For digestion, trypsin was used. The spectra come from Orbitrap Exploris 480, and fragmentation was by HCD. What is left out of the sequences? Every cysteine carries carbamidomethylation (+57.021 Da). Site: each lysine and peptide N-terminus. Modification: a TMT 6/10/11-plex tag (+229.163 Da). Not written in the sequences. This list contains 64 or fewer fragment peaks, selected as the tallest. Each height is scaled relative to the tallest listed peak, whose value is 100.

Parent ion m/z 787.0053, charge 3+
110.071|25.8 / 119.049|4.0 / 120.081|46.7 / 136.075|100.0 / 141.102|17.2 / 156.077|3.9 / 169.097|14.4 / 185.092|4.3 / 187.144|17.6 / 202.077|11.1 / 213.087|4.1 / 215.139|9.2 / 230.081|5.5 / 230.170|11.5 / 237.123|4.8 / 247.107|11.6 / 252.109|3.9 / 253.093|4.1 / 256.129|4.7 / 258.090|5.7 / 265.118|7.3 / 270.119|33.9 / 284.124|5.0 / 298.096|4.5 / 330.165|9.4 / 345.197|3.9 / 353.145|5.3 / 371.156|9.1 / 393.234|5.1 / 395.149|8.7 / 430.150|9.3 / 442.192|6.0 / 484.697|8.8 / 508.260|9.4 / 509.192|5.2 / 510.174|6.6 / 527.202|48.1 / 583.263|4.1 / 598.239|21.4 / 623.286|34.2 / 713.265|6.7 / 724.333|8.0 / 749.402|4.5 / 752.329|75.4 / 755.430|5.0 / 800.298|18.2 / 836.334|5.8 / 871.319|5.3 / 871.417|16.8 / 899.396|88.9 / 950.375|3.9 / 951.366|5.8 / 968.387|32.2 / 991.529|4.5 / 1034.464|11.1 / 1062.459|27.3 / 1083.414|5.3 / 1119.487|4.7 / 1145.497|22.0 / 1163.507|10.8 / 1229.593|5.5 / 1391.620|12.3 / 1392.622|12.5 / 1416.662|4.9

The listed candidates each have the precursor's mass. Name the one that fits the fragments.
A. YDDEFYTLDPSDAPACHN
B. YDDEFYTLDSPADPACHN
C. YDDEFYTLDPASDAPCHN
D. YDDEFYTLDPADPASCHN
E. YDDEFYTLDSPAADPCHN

C, sequence YDDEFYTLDPASDAPCHN. Matched b and y ions stand at 15 for A, 15 for B, 17 for C, 15 for D and 15 for E.

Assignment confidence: firm
Peak assignments: 136.075 (imm. Y); 899.396 (b5); 752.329 (b4); 527.202 (y4); 120.081 (imm. F); 623.286 (b3); 270.119 (y2); 968.387 (y9); 1062.459 (b6); 110.071 (imm. H); 1145.497 (b7-H2O); 598.239 (y5); 800.298 (y7); 187.144 (int TL-CO); 141.102 (int PA-CO); 169.097 (int PA); 1392.622 (b9 iso1); 1391.620 (b9); 247.107 (int YT-H2O); 230.170 (intact tag); 1034.464 (a6); 1163.507 (b7); 330.165 (int TLD); 508.260 (b2); 430.150 (y3); 215.139 (int TL); 371.156 (int DPAS); 484.697 (y9^2); 395.149 (int PCH); 724.333 (a4); 265.118 (int YT); 713.265 (y6); 510.174 (y4-NH3); 442.192 (int PASDA); 951.366 (y9-NH3); 258.090 (int PC); 1083.414 (y10); 509.192 (y4-H2O); 393.234 (b1); 284.124 (int DPA); 237.123 (int YT-CO); 256.129 (int PAS); 298.096 (int CH); 185.092 (int DP-CO); 213.087 (int DP); 253.093 (y2-NH3); 950.375 (y9-H2O); 252.109 (y2-H2O)